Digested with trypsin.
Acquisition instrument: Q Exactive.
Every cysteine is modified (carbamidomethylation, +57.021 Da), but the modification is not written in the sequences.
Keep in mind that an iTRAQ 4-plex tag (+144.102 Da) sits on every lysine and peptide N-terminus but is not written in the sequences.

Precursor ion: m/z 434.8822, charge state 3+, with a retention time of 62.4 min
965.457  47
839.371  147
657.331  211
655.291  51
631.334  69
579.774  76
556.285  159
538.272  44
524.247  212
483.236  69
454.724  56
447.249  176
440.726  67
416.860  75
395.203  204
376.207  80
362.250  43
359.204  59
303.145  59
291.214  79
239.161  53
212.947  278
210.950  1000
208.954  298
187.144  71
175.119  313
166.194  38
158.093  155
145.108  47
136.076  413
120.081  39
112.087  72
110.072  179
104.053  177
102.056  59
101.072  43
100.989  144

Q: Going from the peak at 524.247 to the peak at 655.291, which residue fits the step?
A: The two peaks differ by 131.044; this matches methionine (M), residue mass 131.040.

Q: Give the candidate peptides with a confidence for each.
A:
#1 YRPSMEGYR (99%)

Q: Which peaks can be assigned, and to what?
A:
136.076 immonium Y
175.119 y1
524.247 y4
395.203 y3
104.053 immonium M
447.249 b2-NH3
158.093 y1-NH3
839.371 y7
112.087 immonium R-NH3
483.236 b7++
631.334 b4-NH3
102.056 immonium E
454.724 b6++
655.291 y5
145.108 whole tag
965.457 b7

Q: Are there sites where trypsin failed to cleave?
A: Zero missed sites.

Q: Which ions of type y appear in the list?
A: y1, y3, y4, y5 and y7.

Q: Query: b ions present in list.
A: b6 and b7.

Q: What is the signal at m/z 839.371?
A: The signal at m/z 839.371 is annotated y7: the last 7 residues (PSMEGYR), charge 1+.